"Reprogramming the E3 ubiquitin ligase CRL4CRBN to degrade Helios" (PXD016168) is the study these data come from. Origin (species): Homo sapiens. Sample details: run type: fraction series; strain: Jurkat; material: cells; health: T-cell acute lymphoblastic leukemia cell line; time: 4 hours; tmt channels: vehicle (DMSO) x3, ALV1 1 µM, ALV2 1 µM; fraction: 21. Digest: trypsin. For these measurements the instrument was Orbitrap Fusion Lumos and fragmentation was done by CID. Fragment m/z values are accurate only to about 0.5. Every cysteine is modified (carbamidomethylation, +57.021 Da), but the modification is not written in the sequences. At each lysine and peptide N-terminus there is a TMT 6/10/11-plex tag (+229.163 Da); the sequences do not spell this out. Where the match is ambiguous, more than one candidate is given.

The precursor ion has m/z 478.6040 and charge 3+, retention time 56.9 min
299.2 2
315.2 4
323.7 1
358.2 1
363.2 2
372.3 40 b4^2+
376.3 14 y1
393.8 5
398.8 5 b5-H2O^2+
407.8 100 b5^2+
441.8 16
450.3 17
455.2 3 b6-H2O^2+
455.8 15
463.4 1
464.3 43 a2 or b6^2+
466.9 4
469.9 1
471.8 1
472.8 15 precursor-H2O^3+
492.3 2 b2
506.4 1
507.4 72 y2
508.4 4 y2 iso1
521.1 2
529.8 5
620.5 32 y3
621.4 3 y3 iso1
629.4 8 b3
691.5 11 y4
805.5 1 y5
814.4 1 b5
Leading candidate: FDHNAIMK
Match confidence: near certain
PTMs: only the fixed ones
Precursor mass error: -0.1 ppm
Matched intensity: 82%
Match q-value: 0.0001
Neutral mass: 1432.790 Da
Stretches of unproven order: F1-D2